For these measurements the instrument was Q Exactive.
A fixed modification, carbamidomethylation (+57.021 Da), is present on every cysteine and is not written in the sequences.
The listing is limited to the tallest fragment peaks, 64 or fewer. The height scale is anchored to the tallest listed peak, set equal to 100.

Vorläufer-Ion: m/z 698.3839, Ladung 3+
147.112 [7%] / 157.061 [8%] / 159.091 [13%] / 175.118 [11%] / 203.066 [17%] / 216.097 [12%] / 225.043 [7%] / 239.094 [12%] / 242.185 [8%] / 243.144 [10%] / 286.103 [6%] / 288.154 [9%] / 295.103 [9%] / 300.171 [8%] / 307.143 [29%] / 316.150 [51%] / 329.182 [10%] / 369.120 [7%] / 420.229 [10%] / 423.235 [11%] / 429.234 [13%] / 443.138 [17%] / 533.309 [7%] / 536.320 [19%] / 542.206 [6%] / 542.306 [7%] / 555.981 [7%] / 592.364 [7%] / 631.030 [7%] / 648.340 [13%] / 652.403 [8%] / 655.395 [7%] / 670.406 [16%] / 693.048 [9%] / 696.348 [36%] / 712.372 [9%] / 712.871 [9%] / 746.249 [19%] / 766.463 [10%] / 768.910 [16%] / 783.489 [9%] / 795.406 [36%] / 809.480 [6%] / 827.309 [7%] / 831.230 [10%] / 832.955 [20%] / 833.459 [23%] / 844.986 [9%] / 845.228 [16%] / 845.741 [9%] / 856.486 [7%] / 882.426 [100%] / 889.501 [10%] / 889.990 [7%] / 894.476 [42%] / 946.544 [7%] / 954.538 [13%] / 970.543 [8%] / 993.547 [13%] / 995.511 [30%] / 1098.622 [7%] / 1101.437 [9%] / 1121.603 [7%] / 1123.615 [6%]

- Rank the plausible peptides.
  SDLLKLWNKIWCITFR
Probability correct: 0.99

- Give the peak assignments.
  175.118  y1
423.235  y3
536.320  y4
696.348  y5
882.426  y6
995.511  y7
1123.615  y8
712.372  y10^2
768.910  y11^2
832.955  y12^2
889.501  y13^2
631.030  y14^3
203.066  b2
316.150  b3
429.234  b4
670.406  b6
856.486  b7
970.543  b8
1098.622  b9
652.403  b6-H2O
288.154  a3
242.185  internal LK
243.144  internal NK
300.171  internal LW
542.306  internal KLWN
159.091  imm(W)
712.871  y10^2 13C
833.459  y12^2 13C
889.990  y13^2 13C